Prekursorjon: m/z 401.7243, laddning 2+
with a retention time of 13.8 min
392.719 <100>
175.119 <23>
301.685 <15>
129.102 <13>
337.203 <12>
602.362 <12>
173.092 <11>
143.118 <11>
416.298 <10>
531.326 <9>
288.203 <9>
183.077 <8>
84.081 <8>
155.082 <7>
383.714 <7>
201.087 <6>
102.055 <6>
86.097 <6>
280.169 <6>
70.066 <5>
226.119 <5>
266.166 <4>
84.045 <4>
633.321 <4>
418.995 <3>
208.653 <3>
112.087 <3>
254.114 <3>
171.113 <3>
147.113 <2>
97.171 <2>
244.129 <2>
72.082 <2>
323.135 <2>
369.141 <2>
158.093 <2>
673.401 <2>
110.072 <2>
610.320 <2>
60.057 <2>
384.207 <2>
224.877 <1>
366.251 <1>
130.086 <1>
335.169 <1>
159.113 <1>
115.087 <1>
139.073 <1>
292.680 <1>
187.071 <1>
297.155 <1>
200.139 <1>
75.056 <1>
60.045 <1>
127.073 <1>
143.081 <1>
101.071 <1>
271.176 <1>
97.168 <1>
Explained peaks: 175.119 [y(1)] | 288.203 [y(2)] | 416.298 [y(3)] | 531.326 [y(4)] | 266.166 [y(4)(2+)] | 602.362 [y(5)] | 301.685 [y(5)(2+)] | 673.401 [y(6)] | 337.203 [y(6)(2+)] | 201.087 [b(2)] | 158.093 [y(1)-NH3] | 271.176 [y(2)-NH3] | 292.680 [y(5)-H2O(2+)] | 183.077 [b(2)-H2O] | 254.114 [b(3)-H2O] | 369.141 [b(4)-H2O] | 610.320 [b(6)-H2O] | 102.055 [a(1)] | 173.092 [a(2)] | 244.129 [a(3)] | 392.719 [precursor-H2O(2+)] | 115.087 [int(AA-CO)] | 143.081 [int(AA)] | 187.071 [int(AD)] | 84.045 [immonium E-H2O] | 84.081 [immonium K-NH3] | 86.097 [immonium L/I] | 112.087 [immonium R-NH3]
Match: EAADKIR (0.99)
PTMs: none
Precursor mass error: -0.5 ppm
Backbone bonds with an ion: 6 of 6
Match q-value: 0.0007

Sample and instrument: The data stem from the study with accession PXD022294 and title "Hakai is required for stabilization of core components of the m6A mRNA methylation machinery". Source organism: Drosophila melanogaster. Experimental condition: strain: S2R+; material: cells; genotype: control knockdown (lacZ dsRNA). Cleavage enzyme: trypsin. Instrument: Q Exactive Plus, HCD.